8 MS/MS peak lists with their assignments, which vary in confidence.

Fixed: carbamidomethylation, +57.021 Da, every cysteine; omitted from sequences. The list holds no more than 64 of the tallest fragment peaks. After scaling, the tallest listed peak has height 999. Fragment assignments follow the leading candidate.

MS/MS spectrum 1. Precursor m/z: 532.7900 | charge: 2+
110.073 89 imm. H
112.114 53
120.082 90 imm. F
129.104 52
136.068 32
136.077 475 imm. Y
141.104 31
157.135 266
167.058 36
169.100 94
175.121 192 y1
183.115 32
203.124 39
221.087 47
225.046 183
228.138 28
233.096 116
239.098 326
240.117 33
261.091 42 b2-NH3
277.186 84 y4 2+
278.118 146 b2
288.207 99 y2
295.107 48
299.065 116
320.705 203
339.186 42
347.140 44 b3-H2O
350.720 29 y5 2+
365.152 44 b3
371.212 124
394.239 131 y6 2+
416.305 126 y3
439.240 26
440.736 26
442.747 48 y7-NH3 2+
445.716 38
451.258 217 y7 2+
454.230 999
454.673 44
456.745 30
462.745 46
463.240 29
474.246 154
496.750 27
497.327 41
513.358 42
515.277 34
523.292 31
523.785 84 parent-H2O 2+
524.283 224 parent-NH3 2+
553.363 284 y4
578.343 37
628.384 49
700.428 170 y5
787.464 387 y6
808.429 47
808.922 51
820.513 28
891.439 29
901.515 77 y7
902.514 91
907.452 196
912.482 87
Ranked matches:
1) YNSFHKLR: almost certain, 99%

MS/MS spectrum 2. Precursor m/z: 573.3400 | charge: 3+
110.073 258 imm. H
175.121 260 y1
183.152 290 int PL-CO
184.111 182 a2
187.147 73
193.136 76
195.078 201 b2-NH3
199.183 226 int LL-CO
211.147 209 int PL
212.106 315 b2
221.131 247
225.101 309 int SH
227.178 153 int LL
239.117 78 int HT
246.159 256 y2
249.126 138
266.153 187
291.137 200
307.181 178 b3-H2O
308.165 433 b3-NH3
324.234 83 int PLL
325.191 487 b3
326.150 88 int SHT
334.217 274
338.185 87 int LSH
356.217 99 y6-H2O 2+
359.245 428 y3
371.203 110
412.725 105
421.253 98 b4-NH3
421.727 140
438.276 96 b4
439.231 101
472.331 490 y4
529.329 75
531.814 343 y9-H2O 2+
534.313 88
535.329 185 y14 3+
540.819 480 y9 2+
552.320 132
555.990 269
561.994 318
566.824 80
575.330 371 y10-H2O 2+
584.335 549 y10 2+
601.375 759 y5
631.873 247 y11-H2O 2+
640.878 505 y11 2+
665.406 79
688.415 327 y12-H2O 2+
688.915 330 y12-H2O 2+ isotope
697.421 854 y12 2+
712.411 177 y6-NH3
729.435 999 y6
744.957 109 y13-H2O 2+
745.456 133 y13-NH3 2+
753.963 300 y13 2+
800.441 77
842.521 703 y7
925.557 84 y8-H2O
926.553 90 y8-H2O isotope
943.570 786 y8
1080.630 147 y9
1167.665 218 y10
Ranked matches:
1) NPLLLSHTLQELLAR: almost certain, 99%

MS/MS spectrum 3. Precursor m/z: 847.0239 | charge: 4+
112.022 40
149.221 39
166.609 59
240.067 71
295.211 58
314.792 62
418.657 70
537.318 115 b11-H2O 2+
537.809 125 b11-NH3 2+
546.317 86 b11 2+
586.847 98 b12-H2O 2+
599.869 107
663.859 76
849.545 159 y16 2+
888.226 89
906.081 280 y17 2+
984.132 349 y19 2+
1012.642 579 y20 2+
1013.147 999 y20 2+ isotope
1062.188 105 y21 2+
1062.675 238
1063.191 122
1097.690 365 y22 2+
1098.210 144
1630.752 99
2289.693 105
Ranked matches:
1) LQAHVLGGTLTVAVGGVLVAALLVFTVALLVRGR as its M+1 isotope: about even, 60%

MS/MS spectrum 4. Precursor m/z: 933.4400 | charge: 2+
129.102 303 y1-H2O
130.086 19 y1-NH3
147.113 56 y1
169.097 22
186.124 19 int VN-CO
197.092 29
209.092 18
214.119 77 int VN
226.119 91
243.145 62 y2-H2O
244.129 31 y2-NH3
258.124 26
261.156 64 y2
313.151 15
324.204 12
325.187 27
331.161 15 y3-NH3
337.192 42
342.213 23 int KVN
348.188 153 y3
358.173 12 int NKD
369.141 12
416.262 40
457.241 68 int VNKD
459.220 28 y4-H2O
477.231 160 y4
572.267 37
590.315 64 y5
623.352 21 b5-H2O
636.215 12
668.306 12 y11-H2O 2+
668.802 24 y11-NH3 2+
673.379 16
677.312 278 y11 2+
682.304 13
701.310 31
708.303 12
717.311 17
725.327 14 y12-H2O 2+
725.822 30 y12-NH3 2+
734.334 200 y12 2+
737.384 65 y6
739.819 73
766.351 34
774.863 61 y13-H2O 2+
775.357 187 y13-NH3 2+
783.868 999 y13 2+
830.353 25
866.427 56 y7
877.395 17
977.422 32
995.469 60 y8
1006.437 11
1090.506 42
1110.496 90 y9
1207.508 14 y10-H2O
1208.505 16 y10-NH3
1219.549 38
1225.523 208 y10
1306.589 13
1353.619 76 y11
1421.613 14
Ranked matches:
1) [Acetyl]-EKVNKDDEEFIESNK: almost certain, 98%

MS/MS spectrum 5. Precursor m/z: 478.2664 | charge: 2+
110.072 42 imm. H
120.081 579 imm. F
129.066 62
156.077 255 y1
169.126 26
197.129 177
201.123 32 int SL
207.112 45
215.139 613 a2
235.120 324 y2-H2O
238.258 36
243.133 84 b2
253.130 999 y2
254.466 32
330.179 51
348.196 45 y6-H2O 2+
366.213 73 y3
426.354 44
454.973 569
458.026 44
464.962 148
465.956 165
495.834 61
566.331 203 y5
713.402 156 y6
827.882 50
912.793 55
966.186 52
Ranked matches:
1) EIFSLLPH: almost certain, 99%

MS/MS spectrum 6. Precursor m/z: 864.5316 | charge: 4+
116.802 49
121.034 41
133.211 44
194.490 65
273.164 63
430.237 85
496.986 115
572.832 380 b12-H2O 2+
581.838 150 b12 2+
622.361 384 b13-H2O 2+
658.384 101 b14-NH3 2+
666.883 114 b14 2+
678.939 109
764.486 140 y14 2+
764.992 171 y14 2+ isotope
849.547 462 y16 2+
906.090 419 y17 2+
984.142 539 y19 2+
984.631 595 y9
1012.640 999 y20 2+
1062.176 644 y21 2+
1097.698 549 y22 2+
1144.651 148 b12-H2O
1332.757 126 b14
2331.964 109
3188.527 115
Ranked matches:
1) ALQAHVLGGTLTVAVGGVLVAALLVFTVALLVRGR: highly likely, 90%

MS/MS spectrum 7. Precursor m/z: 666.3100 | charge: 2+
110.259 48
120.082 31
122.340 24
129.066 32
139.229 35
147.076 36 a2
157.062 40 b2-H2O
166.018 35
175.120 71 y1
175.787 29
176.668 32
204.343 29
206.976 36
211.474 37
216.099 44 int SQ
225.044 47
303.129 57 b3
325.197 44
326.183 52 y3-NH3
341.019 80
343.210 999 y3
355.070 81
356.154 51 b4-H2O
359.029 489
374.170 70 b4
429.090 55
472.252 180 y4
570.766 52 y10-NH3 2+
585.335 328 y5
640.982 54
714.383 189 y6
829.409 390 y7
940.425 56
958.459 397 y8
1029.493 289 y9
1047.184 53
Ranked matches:
1) SSQAEDELEPAR: almost certain, 99%

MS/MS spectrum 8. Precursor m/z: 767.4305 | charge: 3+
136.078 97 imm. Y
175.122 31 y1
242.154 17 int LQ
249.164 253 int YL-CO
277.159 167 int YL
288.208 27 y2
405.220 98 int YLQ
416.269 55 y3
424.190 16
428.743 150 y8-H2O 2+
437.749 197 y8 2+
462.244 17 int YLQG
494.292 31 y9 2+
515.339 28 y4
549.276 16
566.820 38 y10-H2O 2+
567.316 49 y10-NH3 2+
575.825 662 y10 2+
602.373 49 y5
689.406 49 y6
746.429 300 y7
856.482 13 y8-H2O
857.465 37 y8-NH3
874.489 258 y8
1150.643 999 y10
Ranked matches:
1) [Acetyl]-PTSLRVGLQRYLQGSSVQLR: almost certain, 99%

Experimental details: The sample derives from Homo sapiens. Fragmentation mode: HCD.